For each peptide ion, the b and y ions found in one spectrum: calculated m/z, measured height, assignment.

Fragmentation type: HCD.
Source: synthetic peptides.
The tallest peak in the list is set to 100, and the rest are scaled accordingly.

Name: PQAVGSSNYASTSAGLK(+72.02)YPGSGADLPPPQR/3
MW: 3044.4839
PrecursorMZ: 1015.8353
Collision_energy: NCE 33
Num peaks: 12
175.119 78 y1
226.119 23 b2
396.224 14 b4
497.283 17 y4
594.336 78 y5
596.309 22 y12^2+
677.841 16 y13^2+
707.420 23 y6
950.505 17 y9
1191.612 100 y12
1354.675 27 y13
1491.707 20 b16

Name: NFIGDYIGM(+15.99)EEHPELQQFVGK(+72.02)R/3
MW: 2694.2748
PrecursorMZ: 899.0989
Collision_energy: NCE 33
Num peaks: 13
175.119 73 y1
262.119 57 b2
375.203 28 b3
531.325 33 y4
678.393 13 y5
934.510 15 y7
936.949 38 y15^2+
993.491 25 y16^2+
1161.031 31 b20^2+
1161.047 31 y19^2+
1217.589 14 y20^2+
1273.690 100 y10
1410.749 21 y11

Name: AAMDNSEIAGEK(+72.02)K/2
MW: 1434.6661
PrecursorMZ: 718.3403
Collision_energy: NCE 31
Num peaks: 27
143.081 50 b2
147.113 35 y1
274.122 10 b3
347.229 76 y2
359.211 1 y6^2+
389.149 12 b4
467.248 1 y8^2+
476.271 13 y3
503.192 3 b5
524.269 1 y9^2+
533.293 84 y4
581.783 2 y10^2+
590.224 2 b6
604.330 97 y5
647.303 2 y11^2+
717.414 100 y6
719.266 4 b7
832.351 4 b8
846.457 41 y7
903.388 1 b9
933.489 46 y8
960.409 1 b10
1047.532 35 y9
1089.452 1 b11
1162.559 53 y10
1293.599 10 y11
1364.636 1 y12

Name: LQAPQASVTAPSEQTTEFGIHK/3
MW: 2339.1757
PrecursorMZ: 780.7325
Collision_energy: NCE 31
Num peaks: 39
147.113 13 y1
199.132 1 y3^2+
242.150 100 b2
284.172 20 y2
313.187 50 b3
397.256 4 y3
410.240 2 b4
416.222 3 y7^2+
454.277 7 y4
466.745 1 y8^2+
538.298 2 b5
595.296 4 y10^2+
601.346 12 y5
609.336 9 b6
687.338 25 y12^2+
696.367 3 b7
722.857 4 y13^2+
730.388 15 y6
773.381 7 y14^2+
822.915 3 y15^2+
831.436 16 y7
866.431 1 y16^2+
896.484 6 b9
932.484 27 y8
965.979 2 y18^2+
967.521 5 b10
1014.505 14 y19^2+
1050.024 10 y20^2+
1060.542 13 y9
1097.542 1 b21^2+
1151.605 1 b12
1189.585 1 y10
1276.617 5 y11
1373.670 33 y12
1444.707 10 y13
1545.754 12 y14
1644.823 2 y15
1731.855 1 y16
1802.892 2 y17

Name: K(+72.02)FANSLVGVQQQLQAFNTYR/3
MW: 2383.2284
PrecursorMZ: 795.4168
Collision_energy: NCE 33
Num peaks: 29
175.119 22 y1
220.119 3 y3^2+
338.182 12 y2
348.192 24 b2
367.198 4 b6^2+
416.732 4 b7^2+
419.229 18 b3
439.230 9 y3
445.243 4 b8^2+
494.777 2 b9^2+
533.272 16 b4
553.273 30 y4
620.304 15 b5
622.835 2 b11^2+
700.341 43 y5
733.388 15 b6
743.407 2 b13^2+
771.378 70 y6
826.431 2 y14^2+
832.456 9 b7
889.478 18 b8
899.437 100 y7
988.546 7 b9
1012.521 69 y8
1140.580 39 y9
1244.663 3 b11
1268.638 33 y10
1396.697 13 y11
1552.787 4 y13

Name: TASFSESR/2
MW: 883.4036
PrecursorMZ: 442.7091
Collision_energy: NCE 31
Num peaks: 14
173.092 51 b2
175.119 5 y1
239.616 1 y4^2+
260.124 7 b3
262.151 20 y2
313.151 3 y5^2+
356.667 1 y6^2+
391.194 6 y3
478.226 39 y4
494.225 1 b5
623.267 1 b6
625.294 26 y5
712.326 100 y6
783.363 9 y7

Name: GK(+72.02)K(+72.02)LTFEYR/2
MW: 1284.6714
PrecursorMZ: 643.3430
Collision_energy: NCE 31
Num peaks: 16
175.119 73 y1
258.145 52 b2
338.182 45 y2
358.174 6 y5^2+
458.261 61 b3
467.225 11 y3
514.774 1 y7^2+
571.345 2 b4
614.293 26 y4
614.832 3 y8^2+
715.341 70 y5
819.461 1 b6
828.425 100 y6
1028.541 97 y7
1111.567 1 b8
1228.657 1 y8

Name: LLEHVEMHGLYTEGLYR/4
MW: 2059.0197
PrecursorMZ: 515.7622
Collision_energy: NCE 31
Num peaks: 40
169.595 1 y2^2+
175.119 32 y1
226.137 5 y3^2+
227.175 16 b2
247.142 2 b4^2+
254.648 2 y4^2+
296.676 1 b5^2+
338.182 62 y2
349.508 1 b9^3+
356.218 3 b3
369.693 1 y6^2+
387.202 5 b10^3+
447.220 2 y11^3+
451.224 2 y7^2+
451.266 18 y3
493.277 6 b4
495.247 12 b8^2+
508.288 100 y4
523.758 42 b9^2+
537.261 2 b14^3+
568.944 2 y14^3+
580.300 30 b10^2+
592.345 7 b5
604.807 1 y10^2+
637.330 23 y5
661.832 14 b11^2+
712.356 4 b12^2+
738.378 6 y6
776.877 3 b13^2+
784.382 2 y13^2+
805.388 4 b14^2+
852.428 4 b7
901.441 1 y7
989.487 4 b8
1014.525 1 y8
1046.509 4 b9
1071.547 1 y9
1159.593 2 b10
1322.656 1 b11
1468.689 1 y12

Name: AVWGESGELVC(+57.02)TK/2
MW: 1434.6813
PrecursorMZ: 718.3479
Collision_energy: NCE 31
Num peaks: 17
147.113 34 y1
171.113 20 b2
248.160 17 y2
408.191 60 y3
414.214 24 b4
507.260 28 y4
620.344 24 y5
633.295 15 y11^2+
749.386 9 y6
806.408 28 y7
816.352 1 b8
893.440 69 y8
929.436 6 b9
1022.482 24 y9
1079.504 100 y10
1188.535 1 b11
1265.583 24 y11

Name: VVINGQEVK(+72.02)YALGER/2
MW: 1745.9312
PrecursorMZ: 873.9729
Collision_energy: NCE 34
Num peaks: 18
175.119 54 y1
199.144 91 b2
304.162 7 y2
312.228 8 b3
361.183 52 y3
426.271 5 b4
474.267 34 y4
483.293 5 b5
545.304 48 y5
708.367 77 y6
740.394 6 b7
908.484 100 y7
1007.552 78 y8
1136.595 70 y9
1264.653 28 y10
1321.675 85 y11
1435.718 83 y12
1548.802 38 y13

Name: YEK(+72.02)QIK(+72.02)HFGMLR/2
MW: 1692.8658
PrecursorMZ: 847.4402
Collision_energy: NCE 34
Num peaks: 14
175.119 43 y1
288.203 14 y2
293.113 8 b2
476.265 44 y4
493.229 46 b3
621.288 25 b4
623.333 62 y5
701.387 36 y10^2+
760.384 86 b11^2+
760.392 86 y6
960.508 100 y7
1073.592 59 y8
1201.651 40 y9
1401.767 20 y10

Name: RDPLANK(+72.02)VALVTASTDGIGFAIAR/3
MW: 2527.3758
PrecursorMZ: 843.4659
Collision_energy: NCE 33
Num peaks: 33
175.119 39 y1
246.156 25 y2
272.135 12 b2
277.158 32 b5^2+
359.240 9 y3
430.277 16 y4
434.238 97 b7^2+
482.272 9 b4
483.772 30 b8^2+
510.777 14 y10^2+
519.291 92 b9^2+
553.309 21 b5
575.833 33 b10^2+
577.346 15 y5
625.367 8 b11^2+
634.367 81 y6
675.891 10 b12^2+
747.451 16 y7
804.473 92 y8
867.468 41 b7
919.500 45 y9
966.537 39 b8
976.526 7 b19^2+
1020.547 47 y10
1037.574 100 b9
1107.579 96 y11
1150.658 73 b10
1178.616 45 y12
1249.726 37 b11
1279.664 93 y13
1378.733 23 y14
1421.811 9 b13
1562.854 7 y16

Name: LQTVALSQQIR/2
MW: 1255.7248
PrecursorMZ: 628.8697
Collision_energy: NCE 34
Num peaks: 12
175.119 100 y1
242.150 8 b2
288.203 12 y2
416.262 18 y3
442.266 3 b4
513.303 6 b5
544.320 19 y4
631.352 95 y5
744.436 60 y6
815.473 46 y7
841.478 23 b8
1143.648 6 y10

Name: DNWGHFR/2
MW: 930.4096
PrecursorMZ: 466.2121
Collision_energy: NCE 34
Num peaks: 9
175.119 51 y1
230.077 17 b2
258.638 4 y4^2+
322.187 24 y2
351.677 8 y5^2+
408.699 2 y6^2+
459.246 25 y3
516.268 100 y4
702.347 42 y5